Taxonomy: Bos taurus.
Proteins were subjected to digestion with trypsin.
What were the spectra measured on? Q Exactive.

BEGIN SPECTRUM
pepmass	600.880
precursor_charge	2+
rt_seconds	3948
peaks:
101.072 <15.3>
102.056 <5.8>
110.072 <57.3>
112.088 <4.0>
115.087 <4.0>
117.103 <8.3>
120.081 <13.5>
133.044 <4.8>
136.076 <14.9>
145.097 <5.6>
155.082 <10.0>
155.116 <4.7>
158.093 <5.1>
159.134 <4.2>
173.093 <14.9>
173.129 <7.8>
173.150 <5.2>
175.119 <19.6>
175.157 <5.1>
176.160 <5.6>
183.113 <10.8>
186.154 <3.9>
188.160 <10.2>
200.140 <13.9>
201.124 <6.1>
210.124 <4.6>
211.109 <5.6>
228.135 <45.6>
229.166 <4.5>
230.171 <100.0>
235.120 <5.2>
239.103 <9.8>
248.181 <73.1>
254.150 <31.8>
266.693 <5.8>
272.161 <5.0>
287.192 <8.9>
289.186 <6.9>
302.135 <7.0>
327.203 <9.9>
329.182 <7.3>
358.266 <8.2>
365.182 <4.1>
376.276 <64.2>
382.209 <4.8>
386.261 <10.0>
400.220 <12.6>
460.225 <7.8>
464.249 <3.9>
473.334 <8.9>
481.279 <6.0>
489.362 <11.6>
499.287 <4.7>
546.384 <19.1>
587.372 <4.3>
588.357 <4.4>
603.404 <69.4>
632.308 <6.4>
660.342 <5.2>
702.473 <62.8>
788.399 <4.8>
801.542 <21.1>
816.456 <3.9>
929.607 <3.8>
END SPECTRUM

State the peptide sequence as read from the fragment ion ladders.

Precursor at m/z 600.880 and 2+, hence neutral mass 1199.745 Da.

The y ions, taken from the C-terminus, build up from water plus a proton (19.018):
y1 376.276: +357.258 = K(+229.16)
y2 489.362: +113.086 = L/I
y3 546.384: +57.022 = G
y4 603.404: +57.020 = G
y5 702.473: +99.069 = V
y6 801.542: +99.069 = V
y7 929.607: +128.065 = Q
Interval from the last y ion to the full peptide (MH+): 271.15 = a gap that may be D + R (this step gives no order)

The b series goes from the N-terminus, and its starting value is a proton (1.007):
b2 173.093: +172.086 = a gap that may be A + T (this step gives no order)
b3 272.161: +99.068 = V
b4 400.220: +128.059 = Q
b5 499.287: +99.067 = V

These singly charged ions give only part of the sequence: [gap 172.086]VQVVGGLK[TMT6plex]. Mass does not tell L from I, so L stands for either.

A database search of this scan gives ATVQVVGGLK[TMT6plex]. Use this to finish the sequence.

AT accounts for the 172.086 gap (calc. 172.085).
The peptide's calculated mass is 1199.744 Da.

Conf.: 0.99
Assigned peaks:
mz,ion
376.276,y1
489.362,y2
546.384,y3
603.404,y4
702.473,y5
801.542,y6
929.607,y7
173.093,b2
272.161,b3
400.220,b4
499.287,b5
358.266,y1-H2O
155.082,b2-H2O
254.150,b3-H2O
382.209,b4-H2O
481.279,b5-H2O
145.097,a2
228.135,int(GGL)
327.203,int(VQV)
329.182,int(TVQ)
101.072,Imm-Q
230.171,whole tag